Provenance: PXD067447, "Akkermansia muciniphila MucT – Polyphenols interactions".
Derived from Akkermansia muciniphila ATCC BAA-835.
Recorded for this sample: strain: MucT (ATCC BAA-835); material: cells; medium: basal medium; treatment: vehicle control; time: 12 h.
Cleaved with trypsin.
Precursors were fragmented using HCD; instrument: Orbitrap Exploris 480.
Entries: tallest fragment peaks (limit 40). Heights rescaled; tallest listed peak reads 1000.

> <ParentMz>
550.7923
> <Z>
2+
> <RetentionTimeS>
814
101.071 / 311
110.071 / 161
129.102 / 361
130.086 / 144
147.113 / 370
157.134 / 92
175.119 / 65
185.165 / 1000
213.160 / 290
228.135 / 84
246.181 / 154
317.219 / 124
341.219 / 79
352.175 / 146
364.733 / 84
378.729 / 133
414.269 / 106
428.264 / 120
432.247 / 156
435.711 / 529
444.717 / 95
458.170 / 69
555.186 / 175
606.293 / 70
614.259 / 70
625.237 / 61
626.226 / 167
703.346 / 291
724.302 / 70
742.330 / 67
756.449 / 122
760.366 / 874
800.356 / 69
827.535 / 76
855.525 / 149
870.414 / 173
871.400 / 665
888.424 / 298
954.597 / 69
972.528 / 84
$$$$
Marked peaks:
- y1, 147.113
- y2, 246.181
- y3, 317.219
- y4, 432.247
- y5, 606.293
- y6, 703.346
- y6 2+, 352.175
- y7, 760.366
- y8, 888.424
- y8 2+, 444.717
- b2, 213.160
- b3, 341.219
- y1-H2O, 129.102
- y1-NH3, 130.086
- y8-H2O, 870.414
- y8-NH3, 871.400
- y8-H2O 2+, 435.711
- a2, 185.165
- int. VQ, 228.135
- int. PC[Propionamide]DA, 458.170
- Imm-Q, 101.071
Candidate: LVQGPC[Propionamide]DAVK
Conf.: 0.90
PTMs: propionamide on C6; Theoretical neutral mass: 1099.5696 Da; From protein: Large ribosomal subunit protein uL15 (rplO, B2UQM8); Location: 104-113; Precursor neutral mass: 1099.570 Da; Order taken from the database: L1-V2